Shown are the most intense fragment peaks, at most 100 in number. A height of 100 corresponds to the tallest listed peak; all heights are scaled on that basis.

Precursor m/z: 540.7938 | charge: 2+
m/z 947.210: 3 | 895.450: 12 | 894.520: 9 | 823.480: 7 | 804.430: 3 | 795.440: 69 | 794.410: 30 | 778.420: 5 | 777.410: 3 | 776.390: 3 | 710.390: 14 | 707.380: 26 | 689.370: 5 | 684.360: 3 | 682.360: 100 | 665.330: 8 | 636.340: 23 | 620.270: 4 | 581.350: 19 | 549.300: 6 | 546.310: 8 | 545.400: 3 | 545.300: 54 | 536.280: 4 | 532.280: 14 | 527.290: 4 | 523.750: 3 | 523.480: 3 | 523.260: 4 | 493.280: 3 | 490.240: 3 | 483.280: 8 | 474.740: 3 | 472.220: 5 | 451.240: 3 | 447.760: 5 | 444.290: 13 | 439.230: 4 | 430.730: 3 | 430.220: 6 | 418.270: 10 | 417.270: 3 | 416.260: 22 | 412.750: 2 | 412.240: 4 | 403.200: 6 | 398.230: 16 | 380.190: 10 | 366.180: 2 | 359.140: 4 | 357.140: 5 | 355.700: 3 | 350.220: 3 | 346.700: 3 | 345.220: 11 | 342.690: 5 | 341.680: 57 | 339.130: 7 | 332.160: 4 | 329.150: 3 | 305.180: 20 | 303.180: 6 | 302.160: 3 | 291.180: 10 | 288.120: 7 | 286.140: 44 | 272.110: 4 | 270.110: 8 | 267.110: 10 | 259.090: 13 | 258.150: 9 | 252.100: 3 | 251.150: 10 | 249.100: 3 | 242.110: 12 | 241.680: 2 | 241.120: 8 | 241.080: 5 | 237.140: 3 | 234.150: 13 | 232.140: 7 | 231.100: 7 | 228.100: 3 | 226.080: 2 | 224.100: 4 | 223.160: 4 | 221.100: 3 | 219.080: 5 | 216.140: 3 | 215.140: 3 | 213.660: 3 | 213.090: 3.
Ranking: {"DAVLHEIQR": 0.75, "DAVIHEIQR": 0.20}
Observed mass: 1079.573 Da
Peak annotations, assuming the first: {"HE-H2O internal": 249.100, "LH internal": 251.150, "a3": 258.150, "HE internal": 267.110, "b3": 286.140, "y2": 303.180, "y5^2": 341.680, "VLH internal": 350.220, "LHE internal": 380.190, "y6^2": 398.230, "y3": 416.260, "y7^2": 447.760, "y8^2": 483.280, "LHEI internal": 493.280, "y4-H2O": 527.290, "precursor-NH3^2": 532.280, "b5": 536.280, "y4": 545.300, "b6": 665.330, "y5": 682.360, "b7": 778.420, "y6": 795.440, "y7": 894.520}

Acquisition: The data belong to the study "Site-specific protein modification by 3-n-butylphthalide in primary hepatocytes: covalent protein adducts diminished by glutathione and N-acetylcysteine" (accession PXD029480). Material from Rattus norvegicus was analysed. The proteins underwent trypsin digestion. Which instrument? Q Exactive HF-X.